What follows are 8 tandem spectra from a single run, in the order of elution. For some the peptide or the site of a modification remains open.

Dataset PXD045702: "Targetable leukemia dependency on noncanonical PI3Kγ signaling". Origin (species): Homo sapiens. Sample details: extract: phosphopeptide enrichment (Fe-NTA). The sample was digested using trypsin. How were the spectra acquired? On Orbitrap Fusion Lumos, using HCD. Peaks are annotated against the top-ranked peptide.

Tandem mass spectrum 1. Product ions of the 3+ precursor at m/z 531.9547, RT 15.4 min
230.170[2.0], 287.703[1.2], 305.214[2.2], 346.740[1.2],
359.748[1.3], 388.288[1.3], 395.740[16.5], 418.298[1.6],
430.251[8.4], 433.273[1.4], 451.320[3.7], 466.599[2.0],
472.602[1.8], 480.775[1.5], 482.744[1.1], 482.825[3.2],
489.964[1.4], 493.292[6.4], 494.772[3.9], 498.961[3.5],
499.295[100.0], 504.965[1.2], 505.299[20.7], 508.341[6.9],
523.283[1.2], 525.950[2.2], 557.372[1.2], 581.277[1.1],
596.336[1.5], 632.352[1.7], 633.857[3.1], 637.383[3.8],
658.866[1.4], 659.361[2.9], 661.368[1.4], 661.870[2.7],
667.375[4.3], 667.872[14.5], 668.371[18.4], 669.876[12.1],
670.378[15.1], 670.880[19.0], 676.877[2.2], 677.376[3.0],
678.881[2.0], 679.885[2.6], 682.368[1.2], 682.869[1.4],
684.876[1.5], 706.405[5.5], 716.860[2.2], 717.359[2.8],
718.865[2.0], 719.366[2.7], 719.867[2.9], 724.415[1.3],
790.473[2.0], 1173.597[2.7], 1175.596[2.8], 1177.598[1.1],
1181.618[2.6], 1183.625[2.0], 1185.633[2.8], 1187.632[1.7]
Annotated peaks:
451.320  y1 +K[TMTpro]
508.341  y2 +G
637.383  y3 +E
418.298  b1 +[TMTpro]-I
287.703  b2++ +R
790.473  b4 +TD
395.740  b4++
706.405  y4-H3PO4
557.372  b2-NH3
430.251  b5-H3PO4++
494.772  b6-H3PO4++
523.283  b7-H3PO4++
499.295  precursor-H3PO4+++
525.950  precursor-H2O+++
305.214  tag ion
Potential peptides:
- [TMTpro]-IRTDS[Phospho]EGK[TMTpro] | 0.95
Explained intensity: 45%; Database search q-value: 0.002

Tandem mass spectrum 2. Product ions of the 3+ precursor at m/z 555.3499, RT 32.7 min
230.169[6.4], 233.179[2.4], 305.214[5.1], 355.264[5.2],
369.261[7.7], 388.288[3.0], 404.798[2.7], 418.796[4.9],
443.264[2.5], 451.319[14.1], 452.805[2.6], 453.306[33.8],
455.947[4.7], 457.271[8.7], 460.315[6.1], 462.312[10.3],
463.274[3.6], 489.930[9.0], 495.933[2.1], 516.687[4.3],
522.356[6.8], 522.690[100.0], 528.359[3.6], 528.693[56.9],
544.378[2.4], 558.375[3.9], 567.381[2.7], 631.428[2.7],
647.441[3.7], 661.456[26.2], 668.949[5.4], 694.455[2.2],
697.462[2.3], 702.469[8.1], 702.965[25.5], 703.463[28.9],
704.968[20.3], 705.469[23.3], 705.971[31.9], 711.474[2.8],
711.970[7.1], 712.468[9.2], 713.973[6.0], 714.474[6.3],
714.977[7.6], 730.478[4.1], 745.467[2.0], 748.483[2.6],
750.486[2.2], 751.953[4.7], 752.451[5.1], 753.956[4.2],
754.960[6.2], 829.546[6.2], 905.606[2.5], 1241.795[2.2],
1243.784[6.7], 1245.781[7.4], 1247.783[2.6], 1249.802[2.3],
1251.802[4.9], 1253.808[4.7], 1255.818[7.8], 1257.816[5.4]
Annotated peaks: no assignments
Potential peptides: no confident match

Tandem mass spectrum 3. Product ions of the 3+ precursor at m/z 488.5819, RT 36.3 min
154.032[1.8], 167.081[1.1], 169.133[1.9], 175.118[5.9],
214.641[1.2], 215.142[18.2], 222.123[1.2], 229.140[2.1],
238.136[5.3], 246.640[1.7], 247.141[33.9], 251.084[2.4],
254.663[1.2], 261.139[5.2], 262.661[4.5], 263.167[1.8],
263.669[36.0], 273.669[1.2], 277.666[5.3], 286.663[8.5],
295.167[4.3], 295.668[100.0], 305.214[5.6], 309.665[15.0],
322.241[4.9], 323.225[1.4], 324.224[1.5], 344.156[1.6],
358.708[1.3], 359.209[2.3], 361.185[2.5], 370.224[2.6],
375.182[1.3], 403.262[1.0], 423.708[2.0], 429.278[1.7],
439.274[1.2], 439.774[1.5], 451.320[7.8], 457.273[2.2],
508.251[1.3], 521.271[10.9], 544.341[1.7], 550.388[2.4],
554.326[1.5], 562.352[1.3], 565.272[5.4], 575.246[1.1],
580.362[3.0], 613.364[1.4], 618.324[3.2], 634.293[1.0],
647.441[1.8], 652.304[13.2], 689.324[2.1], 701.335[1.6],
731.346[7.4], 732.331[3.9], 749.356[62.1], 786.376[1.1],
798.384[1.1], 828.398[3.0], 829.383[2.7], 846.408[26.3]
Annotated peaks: no assignments
Potential peptides: no peptide assigned

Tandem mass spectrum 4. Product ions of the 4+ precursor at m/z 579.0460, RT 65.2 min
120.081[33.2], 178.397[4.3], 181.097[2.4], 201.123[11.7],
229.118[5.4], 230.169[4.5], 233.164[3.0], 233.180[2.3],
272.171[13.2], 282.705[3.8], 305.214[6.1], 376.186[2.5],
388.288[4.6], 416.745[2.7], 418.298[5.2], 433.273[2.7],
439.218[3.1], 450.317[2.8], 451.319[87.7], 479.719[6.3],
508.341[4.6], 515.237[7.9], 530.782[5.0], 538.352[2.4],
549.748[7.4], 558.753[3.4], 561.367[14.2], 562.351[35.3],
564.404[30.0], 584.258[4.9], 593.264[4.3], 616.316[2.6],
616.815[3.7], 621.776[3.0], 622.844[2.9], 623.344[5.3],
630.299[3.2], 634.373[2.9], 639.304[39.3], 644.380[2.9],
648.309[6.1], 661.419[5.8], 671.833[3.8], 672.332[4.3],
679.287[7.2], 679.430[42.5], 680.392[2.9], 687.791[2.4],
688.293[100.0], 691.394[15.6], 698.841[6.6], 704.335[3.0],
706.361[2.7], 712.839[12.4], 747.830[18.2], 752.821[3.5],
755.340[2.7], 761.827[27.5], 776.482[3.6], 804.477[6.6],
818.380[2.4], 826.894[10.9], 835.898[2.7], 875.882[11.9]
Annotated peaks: no assignments
Potential peptides: no reliable match

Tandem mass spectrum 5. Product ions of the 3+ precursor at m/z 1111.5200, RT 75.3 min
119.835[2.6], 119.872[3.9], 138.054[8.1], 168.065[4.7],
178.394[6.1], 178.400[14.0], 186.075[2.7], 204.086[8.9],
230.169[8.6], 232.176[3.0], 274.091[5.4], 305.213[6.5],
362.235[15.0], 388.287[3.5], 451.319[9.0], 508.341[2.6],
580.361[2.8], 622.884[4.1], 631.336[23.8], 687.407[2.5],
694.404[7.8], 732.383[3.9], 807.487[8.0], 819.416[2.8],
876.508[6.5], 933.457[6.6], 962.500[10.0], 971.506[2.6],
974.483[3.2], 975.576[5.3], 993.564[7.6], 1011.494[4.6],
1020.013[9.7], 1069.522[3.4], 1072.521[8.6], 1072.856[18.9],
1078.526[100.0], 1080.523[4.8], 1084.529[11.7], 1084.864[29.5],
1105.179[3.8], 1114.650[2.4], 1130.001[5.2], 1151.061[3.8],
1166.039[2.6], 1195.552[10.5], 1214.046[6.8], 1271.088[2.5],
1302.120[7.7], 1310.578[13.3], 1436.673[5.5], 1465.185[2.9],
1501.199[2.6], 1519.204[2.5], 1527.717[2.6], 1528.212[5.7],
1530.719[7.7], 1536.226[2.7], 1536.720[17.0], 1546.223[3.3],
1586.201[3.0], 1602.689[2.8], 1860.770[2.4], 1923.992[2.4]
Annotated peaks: no assignments
Potential peptides: unknown

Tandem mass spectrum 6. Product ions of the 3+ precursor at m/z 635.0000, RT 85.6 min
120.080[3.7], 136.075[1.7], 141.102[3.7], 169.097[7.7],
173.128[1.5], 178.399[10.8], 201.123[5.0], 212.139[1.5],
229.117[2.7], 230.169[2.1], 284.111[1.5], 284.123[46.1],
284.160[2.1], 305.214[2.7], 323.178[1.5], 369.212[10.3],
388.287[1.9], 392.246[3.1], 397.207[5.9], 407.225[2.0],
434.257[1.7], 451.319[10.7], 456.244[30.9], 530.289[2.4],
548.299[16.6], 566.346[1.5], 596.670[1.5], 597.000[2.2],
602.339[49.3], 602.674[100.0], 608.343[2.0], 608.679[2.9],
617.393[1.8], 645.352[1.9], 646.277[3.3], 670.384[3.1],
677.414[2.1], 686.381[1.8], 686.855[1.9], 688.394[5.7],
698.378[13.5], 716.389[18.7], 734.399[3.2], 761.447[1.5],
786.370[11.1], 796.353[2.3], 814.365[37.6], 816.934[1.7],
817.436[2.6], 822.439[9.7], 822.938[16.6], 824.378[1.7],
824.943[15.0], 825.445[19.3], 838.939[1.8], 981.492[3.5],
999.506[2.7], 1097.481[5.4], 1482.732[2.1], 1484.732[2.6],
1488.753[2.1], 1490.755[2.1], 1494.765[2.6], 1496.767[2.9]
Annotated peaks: no assignments
Potential peptides: no peptide assigned

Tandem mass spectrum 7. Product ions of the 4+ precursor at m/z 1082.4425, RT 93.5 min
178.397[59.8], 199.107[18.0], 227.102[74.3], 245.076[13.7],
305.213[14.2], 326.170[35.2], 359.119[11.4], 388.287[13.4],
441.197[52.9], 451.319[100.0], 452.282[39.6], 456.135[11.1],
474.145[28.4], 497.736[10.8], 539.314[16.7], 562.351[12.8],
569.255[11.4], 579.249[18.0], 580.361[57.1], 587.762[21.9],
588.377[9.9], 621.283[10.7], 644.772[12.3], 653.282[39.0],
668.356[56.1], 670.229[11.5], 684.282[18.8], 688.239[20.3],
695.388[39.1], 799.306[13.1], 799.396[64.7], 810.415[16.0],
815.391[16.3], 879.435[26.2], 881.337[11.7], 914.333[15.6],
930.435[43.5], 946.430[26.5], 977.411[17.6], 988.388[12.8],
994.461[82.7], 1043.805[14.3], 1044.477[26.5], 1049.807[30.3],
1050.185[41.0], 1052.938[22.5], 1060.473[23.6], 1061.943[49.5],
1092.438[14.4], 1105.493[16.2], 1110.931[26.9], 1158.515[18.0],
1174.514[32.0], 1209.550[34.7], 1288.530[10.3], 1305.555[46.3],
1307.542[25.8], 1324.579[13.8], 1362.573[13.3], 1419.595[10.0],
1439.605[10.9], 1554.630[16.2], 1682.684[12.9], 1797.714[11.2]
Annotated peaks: no assignments
Potential peptides: not identified

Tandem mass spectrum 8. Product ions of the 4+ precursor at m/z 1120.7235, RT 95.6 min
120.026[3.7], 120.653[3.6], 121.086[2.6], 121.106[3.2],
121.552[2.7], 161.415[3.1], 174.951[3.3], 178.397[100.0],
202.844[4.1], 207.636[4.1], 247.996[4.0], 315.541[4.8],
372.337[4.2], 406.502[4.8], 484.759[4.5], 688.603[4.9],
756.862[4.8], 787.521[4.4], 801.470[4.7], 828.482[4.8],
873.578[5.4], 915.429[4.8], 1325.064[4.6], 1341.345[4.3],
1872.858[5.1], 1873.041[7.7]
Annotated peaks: no assignments
Potential peptides: no reliable match